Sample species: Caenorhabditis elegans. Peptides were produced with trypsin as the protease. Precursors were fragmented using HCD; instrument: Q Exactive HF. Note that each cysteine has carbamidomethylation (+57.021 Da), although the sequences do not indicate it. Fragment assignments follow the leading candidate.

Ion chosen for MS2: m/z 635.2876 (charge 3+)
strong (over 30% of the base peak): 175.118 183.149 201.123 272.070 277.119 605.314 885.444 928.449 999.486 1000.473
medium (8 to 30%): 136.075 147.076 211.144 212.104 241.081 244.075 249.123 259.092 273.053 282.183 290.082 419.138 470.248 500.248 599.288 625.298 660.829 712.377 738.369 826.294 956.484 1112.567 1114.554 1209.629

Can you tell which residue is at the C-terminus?
The residue is arginine (R).

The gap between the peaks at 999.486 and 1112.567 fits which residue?
The step is 113.081; leucine or isoleucine (L/I) has residue mass 113.084 and matches it.

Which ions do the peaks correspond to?
y1 +R = 175.118; y4 +HAS = 470.248; y5 +E = 599.288; y6 +L = 712.377; y8 +SE = 928.449; y9 +A = 999.486; y9++ = 500.248; y10 +I = 1112.567; y11 +P = 1209.629; y11++ = 605.314; b2 +EC = 290.082; y12-H2O++ = 660.829; b2-H2O = 272.070; b3-H2O = 419.138; internal-PI-CO = 183.149; internal-PI = 211.144; internal-EE-H2O = 241.081; internal-FE-CO = 249.123; internal-EE = 259.092; internal-FE = 277.119; internal-PIA = 282.183

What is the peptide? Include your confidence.
ECFEEPIASELEHASR - very strong